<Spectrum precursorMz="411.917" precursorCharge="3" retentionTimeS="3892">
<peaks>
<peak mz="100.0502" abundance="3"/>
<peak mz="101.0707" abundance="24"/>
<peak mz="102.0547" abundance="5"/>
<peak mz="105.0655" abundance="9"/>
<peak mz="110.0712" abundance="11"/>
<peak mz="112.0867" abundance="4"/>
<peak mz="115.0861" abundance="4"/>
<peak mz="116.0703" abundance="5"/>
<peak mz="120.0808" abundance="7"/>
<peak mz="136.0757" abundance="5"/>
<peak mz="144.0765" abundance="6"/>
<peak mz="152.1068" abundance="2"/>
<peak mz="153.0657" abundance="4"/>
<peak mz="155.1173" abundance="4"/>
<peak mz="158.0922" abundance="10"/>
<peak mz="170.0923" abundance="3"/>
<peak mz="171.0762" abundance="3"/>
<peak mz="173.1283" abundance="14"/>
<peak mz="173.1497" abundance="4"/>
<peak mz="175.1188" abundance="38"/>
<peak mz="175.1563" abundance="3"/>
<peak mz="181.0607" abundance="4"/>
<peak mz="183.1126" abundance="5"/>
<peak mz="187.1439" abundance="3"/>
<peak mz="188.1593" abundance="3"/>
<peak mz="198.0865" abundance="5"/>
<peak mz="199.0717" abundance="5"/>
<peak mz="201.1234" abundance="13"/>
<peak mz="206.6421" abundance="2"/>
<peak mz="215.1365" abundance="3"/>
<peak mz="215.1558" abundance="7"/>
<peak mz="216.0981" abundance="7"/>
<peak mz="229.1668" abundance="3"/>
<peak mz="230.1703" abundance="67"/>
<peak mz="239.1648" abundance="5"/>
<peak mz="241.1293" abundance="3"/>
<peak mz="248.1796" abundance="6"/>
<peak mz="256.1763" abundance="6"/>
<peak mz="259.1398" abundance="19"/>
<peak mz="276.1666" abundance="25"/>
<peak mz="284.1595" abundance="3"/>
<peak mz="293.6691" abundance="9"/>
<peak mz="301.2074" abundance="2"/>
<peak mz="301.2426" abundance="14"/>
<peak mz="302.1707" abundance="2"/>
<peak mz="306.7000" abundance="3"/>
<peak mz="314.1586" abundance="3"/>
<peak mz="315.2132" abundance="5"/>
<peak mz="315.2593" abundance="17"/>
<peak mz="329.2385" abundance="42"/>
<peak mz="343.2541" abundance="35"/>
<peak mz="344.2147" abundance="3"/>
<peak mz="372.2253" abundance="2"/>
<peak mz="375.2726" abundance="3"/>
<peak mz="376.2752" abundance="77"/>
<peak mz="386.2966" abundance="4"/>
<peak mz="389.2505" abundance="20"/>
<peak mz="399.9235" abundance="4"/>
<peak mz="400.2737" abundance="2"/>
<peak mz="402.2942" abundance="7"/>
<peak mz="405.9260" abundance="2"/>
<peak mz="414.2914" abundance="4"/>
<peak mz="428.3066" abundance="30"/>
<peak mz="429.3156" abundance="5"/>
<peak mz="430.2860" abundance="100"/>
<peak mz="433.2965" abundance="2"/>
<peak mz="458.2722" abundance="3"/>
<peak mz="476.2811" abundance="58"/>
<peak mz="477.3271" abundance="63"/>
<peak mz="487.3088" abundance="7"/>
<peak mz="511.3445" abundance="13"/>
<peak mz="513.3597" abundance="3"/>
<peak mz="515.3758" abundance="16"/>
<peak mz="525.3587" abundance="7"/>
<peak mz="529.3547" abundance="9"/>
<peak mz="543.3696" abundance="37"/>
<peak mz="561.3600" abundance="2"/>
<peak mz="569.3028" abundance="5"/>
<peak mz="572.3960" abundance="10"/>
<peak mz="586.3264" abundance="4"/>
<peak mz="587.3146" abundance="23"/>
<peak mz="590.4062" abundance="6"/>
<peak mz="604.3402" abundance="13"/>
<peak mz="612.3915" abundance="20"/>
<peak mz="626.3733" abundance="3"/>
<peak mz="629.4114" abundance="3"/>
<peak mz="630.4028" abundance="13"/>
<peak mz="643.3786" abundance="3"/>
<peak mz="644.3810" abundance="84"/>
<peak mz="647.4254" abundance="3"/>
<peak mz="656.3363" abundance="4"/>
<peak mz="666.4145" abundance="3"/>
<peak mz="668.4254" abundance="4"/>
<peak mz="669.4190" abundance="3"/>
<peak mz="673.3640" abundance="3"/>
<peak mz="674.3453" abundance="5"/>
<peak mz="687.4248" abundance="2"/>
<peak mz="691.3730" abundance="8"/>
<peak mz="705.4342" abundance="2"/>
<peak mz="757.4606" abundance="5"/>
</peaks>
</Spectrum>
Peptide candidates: {"(tmt)-ISLSQSLTR": "secure"}
Modified residues: a TMT 6/10/11-plex tag on the N-terminus | Formula: C50[13C]4H97N14[15N]O17 | Theoretical neutral mass: 1232.7291 Da | Explained intensity: 53% | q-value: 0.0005 | Protein: Complement C3 (C3, A0A8C0NYP3) | Residues: 331-339 | Protein's organism: Canis lupus | Residues whose order the peaks leave open: none
What each peak is: 175.1188 (y1) | 276.1666 (y2) | 389.2505 (y3) | 476.2811 (y4) | 604.3402 (y5) | 691.3730 (y6) | 343.2541 (b1) | 430.2860 (b2) | 543.3696 (b3) | 630.4028 (b4) | 158.0922 (y1-NH3) | 259.1398 (y2-NH3) | 372.2253 (y3-NH3) | 458.2722 (y4-H2O) | 586.3264 (y5-H2O) | 587.3146 (y5-NH3) | 293.6691 (y5-H2O^2+) | 673.3640 (y6-H2O) | 674.3453 (y6-NH3) | 525.3587 (b3-H2O) | 612.3915 (b4-H2O) | 315.2593 (a1) | 402.2942 (a2) | 515.3758 (a3) | 173.1283 (int. SL-CO) | 183.1126 (int. SL-H2O) | 198.0865 (int. SQ-H2O) | 201.1234 (int. SL) | 216.0981 (int. SQ) | 284.1595 (int. SLT-H2O) | 302.1707 (int. SLT) | 101.0707 (Q immonium) | 112.0867 (R-NH3 immonium) | 230.1703 (cleaved tag)
Further peaks fit a co-eluting peptide: (tmt)-VVTDLTK(tmt) [z=3] - 376.2752 (y1) | 428.3066 (b2) | 529.3547 (b3) | 590.4062 (y3) | 644.3810 (b4) | 705.4342 (y4) | 757.4606 (b5)

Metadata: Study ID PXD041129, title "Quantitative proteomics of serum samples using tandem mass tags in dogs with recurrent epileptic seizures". The sample material stems from Canis lupus. Conditions of this sample: material: serum. Digestion of the proteins employed trypsin. Instrument: Q Exactive.